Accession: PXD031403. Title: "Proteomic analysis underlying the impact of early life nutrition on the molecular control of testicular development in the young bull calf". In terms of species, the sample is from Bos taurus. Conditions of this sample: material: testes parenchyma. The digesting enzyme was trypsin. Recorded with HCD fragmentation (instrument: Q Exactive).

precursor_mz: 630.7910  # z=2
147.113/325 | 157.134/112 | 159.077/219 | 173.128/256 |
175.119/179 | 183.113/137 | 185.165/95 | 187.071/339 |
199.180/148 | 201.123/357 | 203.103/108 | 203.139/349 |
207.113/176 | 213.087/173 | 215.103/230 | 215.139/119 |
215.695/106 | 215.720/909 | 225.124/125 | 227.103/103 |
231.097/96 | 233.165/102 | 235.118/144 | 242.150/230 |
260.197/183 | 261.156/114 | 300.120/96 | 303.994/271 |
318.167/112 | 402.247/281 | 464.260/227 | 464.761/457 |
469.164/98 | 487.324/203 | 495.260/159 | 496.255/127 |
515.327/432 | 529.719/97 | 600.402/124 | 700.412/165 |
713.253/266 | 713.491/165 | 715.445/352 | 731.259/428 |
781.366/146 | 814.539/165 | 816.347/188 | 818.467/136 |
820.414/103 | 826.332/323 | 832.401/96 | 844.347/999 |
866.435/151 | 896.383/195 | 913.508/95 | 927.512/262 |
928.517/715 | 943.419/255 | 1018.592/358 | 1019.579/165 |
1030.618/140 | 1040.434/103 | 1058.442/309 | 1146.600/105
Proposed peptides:
1) ESHDFDLVDAL, probability 99%
Calculated mass: 1259.5670 Da; Share of listed intensity explained: 24%; Bond coverage: 5 of 10; Measured neutral mass: 1259.567 Da; Cleavage: one end was not made by the enzyme; Residues whose order the peaks leave open: E1-D4, F5-D6, A10-L11
Assignments: [(203.139, "y2+"), (318.167, "y3+"), (469.164, "b4+"), (529.719, "b9++"), (713.253, "b6-H2O+"), (731.259, "b6+"), (816.347, "a7+"), (826.332, "b7-H2O+"), (844.347, "b7+"), (943.419, "b8+"), (1040.434, "b9-H2O+"), (1058.442, "b9+")]